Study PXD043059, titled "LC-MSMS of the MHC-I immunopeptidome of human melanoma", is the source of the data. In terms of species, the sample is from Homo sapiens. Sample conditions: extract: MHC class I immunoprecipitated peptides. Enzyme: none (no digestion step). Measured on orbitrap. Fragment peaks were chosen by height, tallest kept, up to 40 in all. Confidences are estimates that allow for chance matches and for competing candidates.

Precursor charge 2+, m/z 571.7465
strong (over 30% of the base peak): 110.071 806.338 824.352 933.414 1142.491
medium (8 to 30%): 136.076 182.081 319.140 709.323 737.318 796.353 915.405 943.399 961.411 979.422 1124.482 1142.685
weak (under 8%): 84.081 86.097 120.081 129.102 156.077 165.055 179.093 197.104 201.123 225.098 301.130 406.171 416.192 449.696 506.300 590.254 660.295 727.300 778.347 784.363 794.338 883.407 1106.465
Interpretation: GSDRSSFSHY (0.99)
Mods: none; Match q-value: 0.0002; Observed mass: 1141.478 Da
Interpreted peaks: Imm-H = 110.071, Imm-F = 120.081, Imm-Y = 136.076, y1+ = 182.081, int(SH-CO) = 197.104, int(SH) = 225.098, y2-H2O+ = 301.130, y2+ = 319.140, y3+ = 406.171, b4+ = 416.192, b6+ = 590.254, a7+ = 709.323, y6+ = 727.300, b7+ = 737.318, a8+ = 796.353, b8-H2O+ = 806.338, b8+ = 824.352, y7+ = 883.407, a9+ = 933.414, b9-H2O+ = 943.399, b9+ = 961.411, p+ = 1142.491